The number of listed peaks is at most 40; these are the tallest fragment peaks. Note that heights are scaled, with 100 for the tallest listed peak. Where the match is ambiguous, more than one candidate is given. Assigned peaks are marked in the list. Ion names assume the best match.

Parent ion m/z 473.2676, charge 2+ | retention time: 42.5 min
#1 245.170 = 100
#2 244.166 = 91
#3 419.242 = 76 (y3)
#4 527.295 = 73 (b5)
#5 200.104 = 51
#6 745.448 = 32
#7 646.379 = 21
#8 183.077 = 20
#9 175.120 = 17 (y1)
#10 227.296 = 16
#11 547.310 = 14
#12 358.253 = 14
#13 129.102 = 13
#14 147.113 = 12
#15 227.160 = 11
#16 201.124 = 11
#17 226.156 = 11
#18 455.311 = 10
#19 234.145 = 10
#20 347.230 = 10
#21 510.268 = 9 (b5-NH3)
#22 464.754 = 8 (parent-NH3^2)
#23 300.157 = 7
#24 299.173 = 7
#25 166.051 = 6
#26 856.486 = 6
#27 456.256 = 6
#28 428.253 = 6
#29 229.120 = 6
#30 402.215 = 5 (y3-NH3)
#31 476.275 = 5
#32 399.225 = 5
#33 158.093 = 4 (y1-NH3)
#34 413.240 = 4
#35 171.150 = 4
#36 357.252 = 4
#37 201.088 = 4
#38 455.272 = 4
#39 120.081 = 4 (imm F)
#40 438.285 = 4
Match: RVVGDPFR
Conf.: 0.75
Alternative assignments: another sequence or form (0.25)
Measured neutral mass: 944.521 Da

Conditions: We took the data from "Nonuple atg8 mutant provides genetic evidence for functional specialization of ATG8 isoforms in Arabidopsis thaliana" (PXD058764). Sample source (organism): Arabidopsis thaliana. Conditions of this sample: strain: Col-0; material: seedlings, 7-day-old; extract: streptavidin pull-down of biotinylated proteins, on-bead trypsin digest. The enzyme used for digestion was trypsin. The spectra come from Orbitrap Exploris 480, and fragmentation was by HCD.